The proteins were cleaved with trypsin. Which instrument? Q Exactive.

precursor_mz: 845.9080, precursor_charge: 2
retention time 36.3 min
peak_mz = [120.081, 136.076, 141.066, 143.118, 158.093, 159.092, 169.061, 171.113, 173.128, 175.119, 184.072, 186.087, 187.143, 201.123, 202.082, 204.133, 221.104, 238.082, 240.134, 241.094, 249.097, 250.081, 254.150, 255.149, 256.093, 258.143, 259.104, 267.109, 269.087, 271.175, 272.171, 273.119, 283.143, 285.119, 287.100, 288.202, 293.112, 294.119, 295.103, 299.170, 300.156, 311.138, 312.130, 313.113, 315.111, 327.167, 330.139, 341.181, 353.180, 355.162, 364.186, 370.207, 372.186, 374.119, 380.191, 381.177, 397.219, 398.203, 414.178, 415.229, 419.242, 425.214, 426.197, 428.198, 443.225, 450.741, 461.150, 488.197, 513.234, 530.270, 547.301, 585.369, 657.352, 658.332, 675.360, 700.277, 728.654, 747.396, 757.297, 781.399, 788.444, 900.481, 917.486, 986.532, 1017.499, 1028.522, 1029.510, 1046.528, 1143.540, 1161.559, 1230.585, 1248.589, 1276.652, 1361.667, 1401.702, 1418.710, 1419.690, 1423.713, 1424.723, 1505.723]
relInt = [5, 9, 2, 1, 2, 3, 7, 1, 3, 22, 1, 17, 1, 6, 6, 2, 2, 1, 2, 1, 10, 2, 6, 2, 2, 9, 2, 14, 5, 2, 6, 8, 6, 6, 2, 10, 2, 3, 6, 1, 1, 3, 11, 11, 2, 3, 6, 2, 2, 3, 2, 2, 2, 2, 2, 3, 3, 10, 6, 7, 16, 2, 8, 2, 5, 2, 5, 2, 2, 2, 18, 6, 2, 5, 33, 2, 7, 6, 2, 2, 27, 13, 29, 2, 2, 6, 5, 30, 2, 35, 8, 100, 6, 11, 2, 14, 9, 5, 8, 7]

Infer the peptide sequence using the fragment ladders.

Precursor m/z 845.9080, charge 2+, neutral mass 1689.801 Da.

Reading from the C-terminal end, the y series starts at water plus a proton (19.018):
y1 175.119: +156.101 = R
y2 288.202: +113.083 = L/I
y3 419.242: +131.040 = M
y4 547.301: +128.059 = Q
y5 675.360: +128.059 = Q
y6 788.444: +113.084 = L/I
y7 917.486: +129.042 = E
y8 1046.528: +129.042 = E
y9 1161.559: +115.031 = D
y10 1248.589: +87.030 = S
y11 1361.667: +113.078 = L/I
y13 1505.723: +144.056 = a gap, perhaps G + S
MH+ minus the last y ion: 185.09 = a gap, perhaps A + N, or G + Q

b ions: N-terminus first, starting mass one proton (1.007):
b2 186.087: +185.080 = a gap, perhaps A + N, or G + Q
b3 273.119: +87.032 = S
b4 330.139: +57.020 = G
b5 443.225: +113.086 = L/I

So far the sequence reads [185.080]SGLSDEELQQMLR, with masses in place of the unread parts. Read L as L or I.

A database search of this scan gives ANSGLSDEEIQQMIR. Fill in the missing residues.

The gap of 185.080 is AN, calculated 185.080.
Its calculated mass is 1689.799 Da, and the precursor gives 1689.801.

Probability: 0.99
Assignments:
143.118 → int(GL-28)
158.093 → a2
169.061 → b2-17
171.113 → int(GL)
173.128 → int(LS-28)
175.119 → y1
184.072 → int(NS-18)
186.087 → b2
201.123 → int(LS)
202.082 → int(NS)
240.134 → int(SGL-18)
241.094 → int(NSG-18)
256.093 → b3-17
258.143 → int(SGL)
259.104 → int(NSG)
271.175 → y2-17
273.119 → b3
288.202 → y2
312.130 → b4-18
313.113 → b4-17
330.139 → b4
370.207 → int(IQQ)
372.186 → int(NSGL)
374.119 → int(DEE)
415.229 → a5
419.242 → y3
425.214 → b5-18
426.197 → b5-17
443.225 → b5
461.150 → int(SDEE)
513.234 → b6-17
530.270 → y4-17
547.301 → y4
658.332 → y5-17
675.360 → y5
757.297 → b8-17
788.444 → y6
917.486 → y7
1028.522 → y8-18
1029.510 → y8-17
1046.528 → y8
1143.540 → y9-18
1161.559 → y9
1230.585 → y10-18
1248.589 → y10
1361.667 → y11
1505.723 → y13